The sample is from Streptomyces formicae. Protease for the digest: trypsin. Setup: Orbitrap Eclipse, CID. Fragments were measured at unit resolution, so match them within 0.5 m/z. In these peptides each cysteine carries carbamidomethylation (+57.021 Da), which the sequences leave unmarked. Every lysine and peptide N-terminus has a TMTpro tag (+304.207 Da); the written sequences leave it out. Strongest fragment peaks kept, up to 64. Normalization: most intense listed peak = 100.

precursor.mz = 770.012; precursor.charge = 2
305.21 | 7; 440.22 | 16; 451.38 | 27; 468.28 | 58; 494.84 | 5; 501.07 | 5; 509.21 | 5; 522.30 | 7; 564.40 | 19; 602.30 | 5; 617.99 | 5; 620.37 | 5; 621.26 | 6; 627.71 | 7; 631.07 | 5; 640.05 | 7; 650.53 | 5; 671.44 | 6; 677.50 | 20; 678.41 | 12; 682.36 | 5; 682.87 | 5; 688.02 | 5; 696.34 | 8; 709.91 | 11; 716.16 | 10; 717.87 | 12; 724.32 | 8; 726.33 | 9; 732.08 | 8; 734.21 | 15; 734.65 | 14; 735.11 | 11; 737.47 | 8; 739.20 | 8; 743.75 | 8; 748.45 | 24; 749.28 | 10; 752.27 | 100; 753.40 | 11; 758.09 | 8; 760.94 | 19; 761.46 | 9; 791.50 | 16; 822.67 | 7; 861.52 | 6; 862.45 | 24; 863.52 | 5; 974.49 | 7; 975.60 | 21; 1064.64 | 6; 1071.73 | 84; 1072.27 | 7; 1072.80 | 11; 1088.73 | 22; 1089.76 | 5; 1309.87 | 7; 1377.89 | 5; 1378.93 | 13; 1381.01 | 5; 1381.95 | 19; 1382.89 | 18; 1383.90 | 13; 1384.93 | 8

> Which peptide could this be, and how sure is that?
YPLLALIK
Probability correct: 99%
Could also be: none close

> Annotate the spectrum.
mz,ion
1071.73,y_7
468.28,b_1
451.38,y_1
748.45,y_4
862.45,b_5
1088.73,b_7
975.60,b_6
677.50,y_3
760.94,precursor-H2O²⁺
564.40,y_2
791.50,b_4
440.22,a_1
678.41,b_3
749.28,y_4 13C
861.52,y_5
863.52,b_5 13C
1089.76,b_7 13C
650.53,a_3

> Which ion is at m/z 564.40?
At m/z 564.40 the ion is y_2, which denotes the last 2 residues (IK), charge 1+.

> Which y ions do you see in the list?
y1, y2, y3, y4, y5 and y7.